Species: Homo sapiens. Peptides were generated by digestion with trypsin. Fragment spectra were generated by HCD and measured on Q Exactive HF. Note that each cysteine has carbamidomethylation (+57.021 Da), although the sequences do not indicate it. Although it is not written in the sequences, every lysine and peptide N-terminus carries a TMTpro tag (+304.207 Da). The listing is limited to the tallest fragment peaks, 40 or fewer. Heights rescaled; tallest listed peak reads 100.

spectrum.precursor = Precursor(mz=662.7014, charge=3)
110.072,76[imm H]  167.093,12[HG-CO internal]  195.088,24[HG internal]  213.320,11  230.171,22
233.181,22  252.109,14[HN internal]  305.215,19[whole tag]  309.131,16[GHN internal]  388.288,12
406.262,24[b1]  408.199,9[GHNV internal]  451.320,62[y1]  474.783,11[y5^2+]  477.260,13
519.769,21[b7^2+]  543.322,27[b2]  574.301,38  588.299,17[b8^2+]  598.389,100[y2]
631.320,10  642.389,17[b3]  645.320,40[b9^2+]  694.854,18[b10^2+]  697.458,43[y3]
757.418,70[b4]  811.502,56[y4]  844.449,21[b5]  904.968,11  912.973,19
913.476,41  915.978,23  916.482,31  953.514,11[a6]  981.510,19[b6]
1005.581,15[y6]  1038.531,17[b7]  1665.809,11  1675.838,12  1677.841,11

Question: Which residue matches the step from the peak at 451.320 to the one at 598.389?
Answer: The separation is 147.069, consistent with phenylalanine (F) at residue mass 147.068.

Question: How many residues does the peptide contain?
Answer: A total of 12 residues.

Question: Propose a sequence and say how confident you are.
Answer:
1) THVDSHGHNVFK (99%)

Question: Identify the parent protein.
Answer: DNA replication licensing factor MCM2 (MCM2, P49736), residues 205 to 216.

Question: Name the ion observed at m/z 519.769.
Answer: The peak at m/z 519.769 is the ion b7^2+, which here means the first 7 residues (THVDSHG), charge 2+.

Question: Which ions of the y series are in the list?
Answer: y1, y2, y3, y4, y5 and y6.